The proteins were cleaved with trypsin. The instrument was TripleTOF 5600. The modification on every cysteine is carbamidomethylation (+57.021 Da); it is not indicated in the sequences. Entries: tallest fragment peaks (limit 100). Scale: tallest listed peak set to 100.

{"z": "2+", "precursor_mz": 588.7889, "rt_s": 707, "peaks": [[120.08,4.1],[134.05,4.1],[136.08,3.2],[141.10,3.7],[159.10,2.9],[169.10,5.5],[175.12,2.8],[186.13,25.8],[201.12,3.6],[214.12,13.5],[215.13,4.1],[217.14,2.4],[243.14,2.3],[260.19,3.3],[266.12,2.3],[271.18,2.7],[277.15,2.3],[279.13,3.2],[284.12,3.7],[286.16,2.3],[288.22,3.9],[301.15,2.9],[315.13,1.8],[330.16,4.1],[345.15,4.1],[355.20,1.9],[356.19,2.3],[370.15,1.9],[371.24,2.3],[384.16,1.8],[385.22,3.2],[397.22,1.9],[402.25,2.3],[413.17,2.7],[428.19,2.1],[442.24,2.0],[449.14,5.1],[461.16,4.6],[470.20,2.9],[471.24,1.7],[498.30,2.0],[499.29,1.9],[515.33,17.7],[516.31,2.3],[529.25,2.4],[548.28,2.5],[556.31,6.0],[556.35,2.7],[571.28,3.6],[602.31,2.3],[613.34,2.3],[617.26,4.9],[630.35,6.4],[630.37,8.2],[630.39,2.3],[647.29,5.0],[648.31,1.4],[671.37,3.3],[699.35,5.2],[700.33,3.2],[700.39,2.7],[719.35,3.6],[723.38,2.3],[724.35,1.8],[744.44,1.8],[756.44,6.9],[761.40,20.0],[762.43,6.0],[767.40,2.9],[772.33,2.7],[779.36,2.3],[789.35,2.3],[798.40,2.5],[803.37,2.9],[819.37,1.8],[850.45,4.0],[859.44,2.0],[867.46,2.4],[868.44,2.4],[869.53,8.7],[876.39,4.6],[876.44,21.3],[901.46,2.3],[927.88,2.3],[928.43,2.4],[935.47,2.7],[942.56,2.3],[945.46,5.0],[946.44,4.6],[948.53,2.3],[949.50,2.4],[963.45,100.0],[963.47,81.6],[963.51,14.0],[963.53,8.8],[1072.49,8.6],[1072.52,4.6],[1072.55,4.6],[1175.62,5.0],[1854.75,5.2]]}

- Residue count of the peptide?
  Residues: 10.

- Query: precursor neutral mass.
  A neutral mass of 1175.563 Da follows from (m/z − 1.00728) × 2.

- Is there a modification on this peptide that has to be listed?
  Modifications to report: none.

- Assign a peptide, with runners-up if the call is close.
    NVSDMDLNIR, probability 0.99

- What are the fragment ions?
  186.13	a2
214.12	b2
271.18	y2-NH3
284.12	b3-NH3
301.15	b3
385.22	y3-NH3
402.25	y3
449.14	internal SDMD
498.30	y4-NH3
515.33	y4
613.34	y5-NH3
630.35	y5
761.40	y6
876.44	y7
945.46	y8-H2O
946.44	y8-NH3
963.45	y8